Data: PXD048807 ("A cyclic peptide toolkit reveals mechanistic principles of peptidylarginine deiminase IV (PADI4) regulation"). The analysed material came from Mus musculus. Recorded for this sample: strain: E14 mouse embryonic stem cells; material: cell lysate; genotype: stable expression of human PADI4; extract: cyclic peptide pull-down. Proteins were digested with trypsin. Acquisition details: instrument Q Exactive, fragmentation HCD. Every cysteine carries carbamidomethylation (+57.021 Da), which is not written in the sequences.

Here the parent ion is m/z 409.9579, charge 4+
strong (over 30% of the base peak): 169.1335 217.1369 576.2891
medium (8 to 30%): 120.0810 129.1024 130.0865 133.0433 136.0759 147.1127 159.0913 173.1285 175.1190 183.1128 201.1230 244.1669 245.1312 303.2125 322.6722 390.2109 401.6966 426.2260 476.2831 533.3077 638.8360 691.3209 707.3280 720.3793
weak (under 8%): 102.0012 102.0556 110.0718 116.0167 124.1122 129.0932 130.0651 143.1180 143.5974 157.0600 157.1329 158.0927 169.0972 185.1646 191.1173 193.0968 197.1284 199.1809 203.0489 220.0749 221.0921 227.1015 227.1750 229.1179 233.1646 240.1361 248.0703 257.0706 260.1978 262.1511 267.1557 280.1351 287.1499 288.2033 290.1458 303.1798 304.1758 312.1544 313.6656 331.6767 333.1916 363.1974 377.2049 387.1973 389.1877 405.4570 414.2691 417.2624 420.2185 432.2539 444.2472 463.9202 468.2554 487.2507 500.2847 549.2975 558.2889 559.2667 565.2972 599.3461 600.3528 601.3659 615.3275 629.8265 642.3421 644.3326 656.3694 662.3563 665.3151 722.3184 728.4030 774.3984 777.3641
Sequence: CSLFRPVDETEKR (99%)
Chemical formula: C69H113N21O23S
Theoretical neutral mass: 1635.8039 Da
Intensity explained: 25%
Bonds covered: 10 of 12
Source protein: Putative pre-mRNA-splicing factor ATP-dependent RNA helicase DHX32 (Dhx32, Q8BZS9)
Organism: Mus musculus
Precursor neutral mass: 1635.802 Da
Order taken from the database: C1-S2, P6-V7
Labelled peaks: y1+ (175.1190), y2+ (303.2125), y3+ (432.2539), y4+ (533.3077), y4++ (267.1557), y5+ (662.3563), y5++ (331.6767), y6+ (777.3641), y6++ (389.1877), y8++ (487.2507), y9++ (565.2972), y9+++ (377.2049), y10++ (638.8360), y10+++ (426.2260), y11+++ (463.9202), b2+ (248.0703), y1-NH3+ (158.0927), y2-NH3++ (143.5974), y5-H2O+ (644.3326), y5-H2O++ (322.6722), y10-H2O++ (629.8265), a1+ (133.0433), a2+ (220.0749), prec-H2O++++ (405.4570), internal PVD (312.1544), internal LFR (417.2624), internal RPVD (468.2554), imm(E) (102.0556), imm(F) (120.0810)